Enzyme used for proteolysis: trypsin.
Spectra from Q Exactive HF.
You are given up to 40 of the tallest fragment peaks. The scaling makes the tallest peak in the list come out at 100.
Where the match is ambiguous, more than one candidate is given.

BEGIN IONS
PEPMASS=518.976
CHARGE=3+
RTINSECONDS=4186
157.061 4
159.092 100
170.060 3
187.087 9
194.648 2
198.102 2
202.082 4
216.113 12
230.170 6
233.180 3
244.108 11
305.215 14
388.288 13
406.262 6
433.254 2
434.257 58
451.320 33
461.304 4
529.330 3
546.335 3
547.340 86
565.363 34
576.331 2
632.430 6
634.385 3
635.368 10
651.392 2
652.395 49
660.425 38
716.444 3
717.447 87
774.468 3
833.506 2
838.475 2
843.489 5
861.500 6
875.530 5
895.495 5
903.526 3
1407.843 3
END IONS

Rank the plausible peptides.
[TMTpro]-EIIGWSNK[TMTpro], 0.99

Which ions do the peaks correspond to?
159.092 (imm. W) | 717.447 (b4) | 547.340 (b2) | 434.257 (b1) | 652.395 (y3) | 660.425 (b3) | 565.363 (y2) | 451.320 (y1) | 305.215 (intact tag) | 216.113 (internal-GW-CO) | 244.108 (internal-GW) | 635.368 (y3-NH3) | 632.430 (a3) | 406.262 (a1) | 895.495 (y5) | 875.530 (a5) | 202.082 (internal-SN) | 903.526 (b5) | 634.385 (y3-H2O) | 529.330 (b2-H2O) | 838.475 (y4)